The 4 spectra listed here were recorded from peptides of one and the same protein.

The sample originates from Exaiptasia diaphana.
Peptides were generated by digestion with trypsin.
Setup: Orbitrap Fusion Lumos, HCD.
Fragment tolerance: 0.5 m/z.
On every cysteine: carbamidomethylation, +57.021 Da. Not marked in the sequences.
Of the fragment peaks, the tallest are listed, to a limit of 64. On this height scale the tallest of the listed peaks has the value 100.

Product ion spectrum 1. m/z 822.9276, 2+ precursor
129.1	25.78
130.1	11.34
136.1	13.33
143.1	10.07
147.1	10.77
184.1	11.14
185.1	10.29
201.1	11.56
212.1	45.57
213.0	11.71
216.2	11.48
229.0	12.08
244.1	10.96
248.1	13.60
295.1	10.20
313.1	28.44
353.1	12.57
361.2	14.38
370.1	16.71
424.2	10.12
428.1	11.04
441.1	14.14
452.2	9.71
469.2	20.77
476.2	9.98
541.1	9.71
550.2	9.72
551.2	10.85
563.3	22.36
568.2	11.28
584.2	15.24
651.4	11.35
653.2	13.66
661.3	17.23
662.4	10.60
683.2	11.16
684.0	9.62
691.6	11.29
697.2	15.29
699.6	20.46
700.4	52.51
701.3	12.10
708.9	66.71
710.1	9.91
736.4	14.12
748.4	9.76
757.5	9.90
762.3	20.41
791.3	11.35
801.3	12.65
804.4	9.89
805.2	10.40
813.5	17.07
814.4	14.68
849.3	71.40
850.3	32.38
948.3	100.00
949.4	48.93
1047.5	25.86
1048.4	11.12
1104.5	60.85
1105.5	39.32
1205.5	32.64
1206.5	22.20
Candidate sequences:
1. IDPNTGVVSTNADLTK	near certain, 99%
Fragment ions:
129.1	25.78 <none>
130.1	11.34 <none>
136.1	13.33 <none>
143.1	10.07 <none>
147.1	10.77 <y1>
184.1	11.14 <none>
185.1	10.29 <none>
201.1	11.56 <a2>
212.1	45.57 <none>
213.0	11.71 <none>
216.2	11.48 <none>
229.0	12.08 <b2>
244.1	10.96 <none>
248.1	13.60 <y2>
295.1	10.20 <none>
313.1	28.44 <none>
353.1	12.57 <none>
361.2	14.38 <y3>
370.1	16.71 <none>
424.2	10.12 <none>
428.1	11.04 <none>
441.1	14.14 <none>
452.2	9.71 <none>
469.2	20.77 <none>
476.2	9.98 <y4>
541.1	9.71 <b5>
550.2	9.72 <none>
551.2	10.85 <none>
563.3	22.36 <none>
568.2	11.28 <none>
584.2	15.24 <none>
651.4	11.35 <none>
653.2	13.66 <none>
661.3	17.23 <y6>
662.4	10.60 <none>
683.2	11.16 <none>
684.0	9.62 <none>
691.6	11.29 <none>
697.2	15.29 <b7>
699.6	20.46 <none>
700.4	52.51 <none>
701.3	12.10 <none>
708.9	66.71 <y14^2>
710.1	9.91 <none>
736.4	14.12 <none>
748.4	9.76 <none>
757.5	9.90 <none>
762.3	20.41 <y7>
791.3	11.35 <none>
801.3	12.65 <none>
804.4	9.89 <none>
805.2	10.40 <none>
813.5	17.07 <none>
814.4	14.68 <none>
849.3	71.40 <y8>
850.3	32.38 <y8 iso1>
948.3	100.00 <y9>
949.4	48.93 <y9 iso1>
1047.5	25.86 <y10>
1048.4	11.12 <y10 iso1>
1104.5	60.85 <y11>
1105.5	39.32 <y11 iso1>
1205.5	32.64 <y12>
1206.5	22.20 <y12 iso1>

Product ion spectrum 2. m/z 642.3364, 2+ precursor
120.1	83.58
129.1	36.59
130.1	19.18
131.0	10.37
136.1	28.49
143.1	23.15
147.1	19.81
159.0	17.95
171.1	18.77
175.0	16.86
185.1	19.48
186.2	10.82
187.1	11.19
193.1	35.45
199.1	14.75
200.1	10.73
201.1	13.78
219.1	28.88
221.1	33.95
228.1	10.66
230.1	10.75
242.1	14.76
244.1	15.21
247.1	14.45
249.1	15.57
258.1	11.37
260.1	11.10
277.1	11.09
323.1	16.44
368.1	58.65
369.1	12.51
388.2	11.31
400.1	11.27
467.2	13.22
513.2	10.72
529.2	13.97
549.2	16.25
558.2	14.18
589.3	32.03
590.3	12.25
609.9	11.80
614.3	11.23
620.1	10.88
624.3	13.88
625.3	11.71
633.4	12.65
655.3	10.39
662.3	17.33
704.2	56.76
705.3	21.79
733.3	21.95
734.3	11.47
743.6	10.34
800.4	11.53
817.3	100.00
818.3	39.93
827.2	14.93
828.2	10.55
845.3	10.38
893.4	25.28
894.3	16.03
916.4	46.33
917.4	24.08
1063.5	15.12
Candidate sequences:
1. GYFVIDSNGAIK	near certain, 99%
Fragment ions:
120.1	83.58 <immonium F>
129.1	36.59 <y1-18>
130.1	19.18 <none>
131.0	10.37 <none>
136.1	28.49 <immonium Y>
143.1	23.15 <none>
147.1	19.81 <y1>
159.0	17.95 <none>
171.1	18.77 <none>
175.0	16.86 <none>
185.1	19.48 <none>
186.2	10.82 <none>
187.1	11.19 <none>
193.1	35.45 <a2>
199.1	14.75 <none>
200.1	10.73 <none>
201.1	13.78 <none>
219.1	28.88 <none>
221.1	33.95 <b2>
228.1	10.66 <none>
230.1	10.75 <none>
242.1	14.76 <y2-18>
244.1	15.21 <none>
247.1	14.45 <none>
249.1	15.57 <none>
258.1	11.37 <none>
260.1	11.10 <y2>
277.1	11.09 <none>
323.1	16.44 <none>
368.1	58.65 <b3>
369.1	12.51 <b3 iso1>
388.2	11.31 <y4>
400.1	11.27 <none>
467.2	13.22 <b4>
513.2	10.72 <none>
529.2	13.97 <none>
549.2	16.25 <none>
558.2	14.18 <none>
589.3	32.03 <y6>
590.3	12.25 <y6 iso1>
609.9	11.80 <none>
614.3	11.23 <none>
620.1	10.88 <none>
624.3	13.88 <none>
625.3	11.71 <none>
633.4	12.65 <precursor-18^2>
655.3	10.39 <none>
662.3	17.33 <none>
704.2	56.76 <y7>
705.3	21.79 <y7 iso1>
733.3	21.95 <none>
734.3	11.47 <none>
743.6	10.34 <none>
800.4	11.53 <none>
817.3	100.00 <y8>
818.3	39.93 <y8 iso1>
827.2	14.93 <none>
828.2	10.55 <none>
845.3	10.38 <none>
893.4	25.28 <none>
894.3	16.03 <none>
916.4	46.33 <y9>
917.4	24.08 <y9 iso1>
1063.5	15.12 <y10>

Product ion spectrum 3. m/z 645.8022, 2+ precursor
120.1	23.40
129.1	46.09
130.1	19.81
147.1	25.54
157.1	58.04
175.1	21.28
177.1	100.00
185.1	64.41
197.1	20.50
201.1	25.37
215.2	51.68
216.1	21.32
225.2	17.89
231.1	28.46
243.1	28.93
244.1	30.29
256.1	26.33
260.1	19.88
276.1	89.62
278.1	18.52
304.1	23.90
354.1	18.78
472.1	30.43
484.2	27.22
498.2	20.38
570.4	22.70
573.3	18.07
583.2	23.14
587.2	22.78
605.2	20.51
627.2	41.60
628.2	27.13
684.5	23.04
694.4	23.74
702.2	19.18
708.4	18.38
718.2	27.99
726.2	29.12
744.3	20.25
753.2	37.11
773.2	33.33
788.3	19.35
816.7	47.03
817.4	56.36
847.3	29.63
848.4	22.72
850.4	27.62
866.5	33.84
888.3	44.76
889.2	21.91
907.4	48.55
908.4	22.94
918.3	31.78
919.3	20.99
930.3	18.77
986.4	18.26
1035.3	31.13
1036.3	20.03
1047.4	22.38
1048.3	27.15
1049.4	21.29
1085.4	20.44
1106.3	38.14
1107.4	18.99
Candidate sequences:
1. ALAFDADDGPNGK	near certain, 99%
Fragment ions:
120.1	23.40 <immonium F>
129.1	46.09 <y1-18>
130.1	19.81 <none>
147.1	25.54 <y1>
157.1	58.04 <a2>
175.1	21.28 <none>
177.1	100.00 <none>
185.1	64.41 <b2>
197.1	20.50 <none>
201.1	25.37 <none>
215.2	51.68 <none>
216.1	21.32 <none>
225.2	17.89 <none>
231.1	28.46 <none>
243.1	28.93 <none>
244.1	30.29 <none>
256.1	26.33 <b3>
260.1	19.88 <none>
276.1	89.62 <none>
278.1	18.52 <none>
304.1	23.90 <none>
354.1	18.78 <none>
472.1	30.43 <y5>
484.2	27.22 <none>
498.2	20.38 <none>
570.4	22.70 <none>
573.3	18.07 <none>
583.2	23.14 <none>
587.2	22.78 <y6>
605.2	20.51 <none>
627.2	41.60 <none>
628.2	27.13 <none>
684.5	23.04 <none>
694.4	23.74 <none>
702.2	19.18 <y7>
708.4	18.38 <none>
718.2	27.99 <none>
726.2	29.12 <none>
744.3	20.25 <none>
753.2	37.11 <none>
773.2	33.33 <y8>
788.3	19.35 <none>
816.7	47.03 <none>
817.4	56.36 <none>
847.3	29.63 <none>
848.4	22.72 <none>
850.4	27.62 <none>
866.5	33.84 <none>
888.3	44.76 <y9>
889.2	21.91 <y9 iso1>
907.4	48.55 <none>
908.4	22.94 <none>
918.3	31.78 <none>
919.3	20.99 <none>
930.3	18.77 <none>
986.4	18.26 <none>
1035.3	31.13 <y10>
1036.3	20.03 <y10 iso1>
1047.4	22.38 <none>
1048.3	27.15 <none>
1049.4	21.29 <none>
1085.4	20.44 <none>
1106.3	38.14 <y11>
1107.4	18.99 <y11 iso1>

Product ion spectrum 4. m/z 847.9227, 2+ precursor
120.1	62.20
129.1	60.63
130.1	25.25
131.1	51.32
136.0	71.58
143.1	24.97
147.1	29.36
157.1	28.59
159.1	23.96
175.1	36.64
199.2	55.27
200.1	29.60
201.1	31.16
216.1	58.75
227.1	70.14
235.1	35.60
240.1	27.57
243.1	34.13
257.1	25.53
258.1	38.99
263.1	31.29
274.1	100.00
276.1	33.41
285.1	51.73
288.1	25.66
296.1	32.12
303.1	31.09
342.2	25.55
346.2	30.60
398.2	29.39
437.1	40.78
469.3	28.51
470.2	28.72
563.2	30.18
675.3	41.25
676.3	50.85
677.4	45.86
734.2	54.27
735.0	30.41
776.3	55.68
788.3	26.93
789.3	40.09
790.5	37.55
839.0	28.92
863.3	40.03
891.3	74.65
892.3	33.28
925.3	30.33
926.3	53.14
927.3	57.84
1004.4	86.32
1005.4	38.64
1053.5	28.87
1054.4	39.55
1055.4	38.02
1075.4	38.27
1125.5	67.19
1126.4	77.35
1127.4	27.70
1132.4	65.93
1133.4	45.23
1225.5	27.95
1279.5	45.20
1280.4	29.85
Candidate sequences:
1. SQSLFQIDSNTGEIR	near certain, 99%
Fragment ions:
120.1	62.20 <immonium F>
129.1	60.63 <none>
130.1	25.25 <none>
131.1	51.32 <none>
136.0	71.58 <none>
143.1	24.97 <none>
147.1	29.36 <none>
157.1	28.59 <y1-18>
159.1	23.96 <none>
175.1	36.64 <y1>
199.2	55.27 <none>
200.1	29.60 <none>
201.1	31.16 <none>
216.1	58.75 <b2>
227.1	70.14 <none>
235.1	35.60 <none>
240.1	27.57 <none>
243.1	34.13 <none>
257.1	25.53 <none>
258.1	38.99 <none>
263.1	31.29 <none>
274.1	100.00 <none>
276.1	33.41 <none>
285.1	51.73 <b3-18>
288.1	25.66 <y2>
296.1	32.12 <none>
303.1	31.09 <b3>
342.2	25.55 <none>
346.2	30.60 <none>
398.2	29.39 <b4-18>
437.1	40.78 <none>
469.3	28.51 <none>
470.2	28.72 <none>
563.2	30.18 <b5>
675.3	41.25 <none>
676.3	50.85 <none>
677.4	45.86 <none>
734.2	54.27 <none>
735.0	30.41 <none>
776.3	55.68 <y7>
788.3	26.93 <none>
789.3	40.09 <none>
790.5	37.55 <none>
839.0	28.92 <precursor-18^2>
863.3	40.03 <none>
891.3	74.65 <y8>
892.3	33.28 <y8 iso1>
925.3	30.33 <none>
926.3	53.14 <none>
927.3	57.84 <none>
1004.4	86.32 <y9>
1005.4	38.64 <y9 iso1>
1053.5	28.87 <none>
1054.4	39.55 <none>
1055.4	38.02 <none>
1075.4	38.27 <none>
1125.5	67.19 <none>
1126.4	77.35 <none>
1127.4	27.70 <none>
1132.4	65.93 <y10>
1133.4	45.23 <y10 iso1>
1225.5	27.95 <none>
1279.5	45.20 <y11>
1280.4	29.85 <y11 iso1>

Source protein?
Uncharacterized protein (A0A913X7I8).